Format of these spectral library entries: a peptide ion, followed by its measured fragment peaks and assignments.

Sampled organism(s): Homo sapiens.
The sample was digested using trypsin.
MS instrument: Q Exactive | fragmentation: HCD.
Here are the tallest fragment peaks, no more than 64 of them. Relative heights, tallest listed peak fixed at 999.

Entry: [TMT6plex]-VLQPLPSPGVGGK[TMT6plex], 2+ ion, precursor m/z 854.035
103.063	32	?
110.071	155	?
156.077	88	?
173.150	33	?
175.119	30	?
175.157	24	?
176.160	56	?
183.149	64	internal PL-CO
186.154	25	?
188.159	60	?
211.144	30	internal PL
229.168	32	?
230.171	999	tag ion
235.120	66	?
242.150	28	internal LQ
248.181	147	?
253.130	65	?
287.191	24	?
301.210	28	?
301.244	304	a1
329.239	645	b1
358.229	28	?
372.236	74	y6^2+
376.276	131	y1
386.262	24	?
414.328	62	a2
428.308	28	?
433.296	99	y2
441.330	26	?
442.324	568	b2
459.348	106	?
473.332	32	?
490.319	322	y3
499.344	103	?
530.351	60	?
534.343	31	?
542.388	153	a3
569.374	25	?
570.383	870	b3
612.424	63	?
646.406	62	y5
667.431	84	b4
727.638	23	?
742.452	28	?
743.339	22	?
743.463	671	y6
752.517	97	?
780.529	226	b5
781.515	106	?
830.484	96	y7
845.511	28	precursor-NH3^2+
927.548	747	y8
931.477	59	?
964.594	70	b7
1040.624	85	y9
1137.684	425	y10
1139.673	33	?
1200.656	22	?
1247.720	23	y11-H2O
1248.693	81	y11-NH3
1312.536	23	?
1378.800	62	y12
1549.887	90	?
1552.903	63	?
Posterior probability: 0.99